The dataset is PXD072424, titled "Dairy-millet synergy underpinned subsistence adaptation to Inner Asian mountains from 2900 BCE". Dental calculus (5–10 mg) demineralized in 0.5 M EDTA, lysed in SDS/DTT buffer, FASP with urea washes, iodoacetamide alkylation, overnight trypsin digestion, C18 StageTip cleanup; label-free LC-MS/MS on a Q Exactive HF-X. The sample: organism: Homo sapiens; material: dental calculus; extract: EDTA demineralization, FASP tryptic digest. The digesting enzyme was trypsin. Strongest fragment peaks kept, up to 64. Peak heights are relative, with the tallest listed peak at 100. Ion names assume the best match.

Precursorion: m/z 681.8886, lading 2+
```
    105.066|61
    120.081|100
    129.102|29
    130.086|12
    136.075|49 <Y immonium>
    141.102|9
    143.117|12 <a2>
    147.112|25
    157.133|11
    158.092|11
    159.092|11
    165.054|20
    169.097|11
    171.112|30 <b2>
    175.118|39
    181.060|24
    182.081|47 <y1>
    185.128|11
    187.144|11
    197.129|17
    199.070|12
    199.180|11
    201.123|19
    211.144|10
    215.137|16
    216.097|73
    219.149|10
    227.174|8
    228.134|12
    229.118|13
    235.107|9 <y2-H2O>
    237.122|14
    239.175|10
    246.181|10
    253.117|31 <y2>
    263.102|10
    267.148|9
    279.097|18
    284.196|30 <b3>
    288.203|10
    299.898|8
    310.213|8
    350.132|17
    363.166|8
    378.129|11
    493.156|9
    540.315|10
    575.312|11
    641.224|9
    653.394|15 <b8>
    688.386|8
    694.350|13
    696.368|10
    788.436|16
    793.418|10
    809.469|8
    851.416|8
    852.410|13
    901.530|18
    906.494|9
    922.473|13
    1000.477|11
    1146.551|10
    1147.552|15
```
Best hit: VAIIGAGAVGSTLAY
Match confidence: likely, 80%
Precursor neutral mass: 1361.763 Da